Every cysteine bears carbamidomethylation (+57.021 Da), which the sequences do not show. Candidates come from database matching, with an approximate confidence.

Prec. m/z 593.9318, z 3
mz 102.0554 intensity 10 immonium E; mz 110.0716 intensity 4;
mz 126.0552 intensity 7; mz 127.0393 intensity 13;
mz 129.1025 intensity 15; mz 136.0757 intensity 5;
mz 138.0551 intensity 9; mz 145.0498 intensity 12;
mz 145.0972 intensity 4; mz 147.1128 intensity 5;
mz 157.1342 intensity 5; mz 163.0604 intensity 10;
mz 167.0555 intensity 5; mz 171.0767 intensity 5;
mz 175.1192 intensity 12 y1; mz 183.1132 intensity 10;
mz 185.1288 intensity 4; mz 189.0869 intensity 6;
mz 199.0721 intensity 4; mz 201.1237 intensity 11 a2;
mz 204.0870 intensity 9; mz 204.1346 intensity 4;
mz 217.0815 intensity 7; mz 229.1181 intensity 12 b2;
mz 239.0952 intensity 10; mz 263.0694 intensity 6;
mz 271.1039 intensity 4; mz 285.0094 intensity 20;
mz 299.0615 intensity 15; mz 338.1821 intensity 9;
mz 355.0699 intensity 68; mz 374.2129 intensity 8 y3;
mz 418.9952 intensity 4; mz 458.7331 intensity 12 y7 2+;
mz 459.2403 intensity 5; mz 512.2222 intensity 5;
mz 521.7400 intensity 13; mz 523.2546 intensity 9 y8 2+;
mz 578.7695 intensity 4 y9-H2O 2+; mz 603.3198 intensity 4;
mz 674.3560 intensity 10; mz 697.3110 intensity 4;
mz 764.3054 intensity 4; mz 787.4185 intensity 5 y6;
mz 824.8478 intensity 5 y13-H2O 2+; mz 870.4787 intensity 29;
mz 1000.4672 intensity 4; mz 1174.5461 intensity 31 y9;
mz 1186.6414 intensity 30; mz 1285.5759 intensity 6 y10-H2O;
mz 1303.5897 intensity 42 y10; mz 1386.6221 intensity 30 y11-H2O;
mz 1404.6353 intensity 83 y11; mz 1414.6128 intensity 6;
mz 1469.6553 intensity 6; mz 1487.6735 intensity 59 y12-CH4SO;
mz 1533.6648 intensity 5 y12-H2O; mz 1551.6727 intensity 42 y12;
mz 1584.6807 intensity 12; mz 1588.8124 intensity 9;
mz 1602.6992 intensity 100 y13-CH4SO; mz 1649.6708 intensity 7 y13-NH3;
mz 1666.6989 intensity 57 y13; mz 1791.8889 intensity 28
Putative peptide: LDM(ox)TEEEERQEAQR
Conf.: almost certain
Next best: -
Mods: oxidation on M3 | Chemical formula: C69H114N22O31S | Calculated mass: 1778.7741 Da | Backbone bonds with an ion: 10 of 13 | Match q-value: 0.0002 | Taxon: Trypanosoma brucei | Neutral mass: 1778.774 Da | Order not shown by the fragments: R9-E11, A12-Q13

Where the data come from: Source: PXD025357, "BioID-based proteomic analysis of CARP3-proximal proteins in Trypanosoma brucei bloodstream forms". The sample under study is from Trypanosoma brucei. Sample details: material: cells; time: bloodstream form. The digest was prepared with trypsin. Recorded on Q Exactive. These are deconvoluted peaks, so an ion of higher charge, the precursor included, can appear at its 1+ m/z.